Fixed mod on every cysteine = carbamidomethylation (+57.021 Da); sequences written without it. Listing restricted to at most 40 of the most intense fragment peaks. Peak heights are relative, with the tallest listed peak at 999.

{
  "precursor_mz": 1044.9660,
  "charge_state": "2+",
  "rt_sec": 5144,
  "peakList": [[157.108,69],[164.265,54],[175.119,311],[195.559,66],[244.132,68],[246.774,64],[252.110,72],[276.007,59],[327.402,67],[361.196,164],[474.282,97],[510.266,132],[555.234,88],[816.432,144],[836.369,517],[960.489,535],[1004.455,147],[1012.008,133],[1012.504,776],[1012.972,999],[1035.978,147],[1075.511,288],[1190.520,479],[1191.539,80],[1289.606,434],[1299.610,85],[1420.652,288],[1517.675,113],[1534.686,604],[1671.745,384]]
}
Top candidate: M[+15.9949]AAQHNMVDDGSGGVEIWR (confidence 0.99)
Mods: oxidation on M1
Theoretical neutral mass: 2087.9153 Da
Bonds covered: 10 of 18
Precursor neutral mass: 2087.917 Da
Order taken from the database: M1-Q4, V8-D9, G11-S12, G13-E16
Ions assigned: [(157.108, "y1-H2O"), (175.119, "y1"), (252.110, "internal HN"), (361.196, "y2"), (474.282, "y3"), (555.234, "b5"), (816.432, "y7"), (836.369, "y15^2"), (960.489, "y9"), (1075.511, "y10"), (1289.606, "y12"), (1420.652, "y13"), (1517.675, "y14-NH3"), (1534.686, "y14"), (1671.745, "y15")]

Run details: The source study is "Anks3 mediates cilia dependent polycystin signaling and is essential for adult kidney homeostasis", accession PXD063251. Biological source: Mus musculus. Recorded for this sample: strain: Pkd1 flox/flox; Pax8rtTA; TetOCre; material: primary kidney cell culture; extract: anti-Anks3 immunoprecipitate, 75 kDa gel band. enzyme=trypsin. Acquisition instrument: Q Exactive Plus.